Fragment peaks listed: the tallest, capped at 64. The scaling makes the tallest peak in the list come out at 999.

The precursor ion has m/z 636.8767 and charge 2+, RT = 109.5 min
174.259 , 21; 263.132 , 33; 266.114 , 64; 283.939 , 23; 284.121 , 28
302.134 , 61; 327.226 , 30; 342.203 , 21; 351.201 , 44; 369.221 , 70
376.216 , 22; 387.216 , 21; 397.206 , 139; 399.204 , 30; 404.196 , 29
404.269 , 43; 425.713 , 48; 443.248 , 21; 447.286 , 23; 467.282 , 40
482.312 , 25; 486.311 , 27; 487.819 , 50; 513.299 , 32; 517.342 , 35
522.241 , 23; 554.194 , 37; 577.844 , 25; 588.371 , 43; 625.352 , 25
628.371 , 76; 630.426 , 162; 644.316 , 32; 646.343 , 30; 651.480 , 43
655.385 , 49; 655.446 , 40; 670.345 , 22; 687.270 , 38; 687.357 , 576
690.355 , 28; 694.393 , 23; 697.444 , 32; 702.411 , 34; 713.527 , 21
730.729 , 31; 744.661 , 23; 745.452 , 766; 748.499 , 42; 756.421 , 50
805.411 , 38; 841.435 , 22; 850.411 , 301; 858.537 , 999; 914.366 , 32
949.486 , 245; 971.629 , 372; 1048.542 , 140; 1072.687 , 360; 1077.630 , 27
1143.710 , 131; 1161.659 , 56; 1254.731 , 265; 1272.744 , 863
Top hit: EATIIDILTKR, almost certain, 99%
PTMs: none
Chemical formula: C56H101N15O18
Monoisotopic mass: 1271.7449 Da
Bonds covered: 8 of 10
Protein match: Annexin A1 (ANXA1, P04083)
Residues: 62-72
Protein's organism: Homo sapiens
Marked peaks: b3-H2O 284.121, b3 302.134, int IID 342.203, b4-H2O 397.206, y3 404.269, int TIID 443.248, y8^2+ 486.311, y4 517.342, prec-NH3^2+ 628.371, y5 630.426, y6 745.452, b7 756.421, y7 858.537, y8 971.629, y9 1072.687, y10 1143.710, prec 1272.744

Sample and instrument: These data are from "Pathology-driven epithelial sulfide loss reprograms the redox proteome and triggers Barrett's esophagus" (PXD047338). The sample originates from Homo sapiens. Sample details: material: esophageal biopsy. The proteins were cleaved with trypsin. The instrument was timsTOF Pro 2.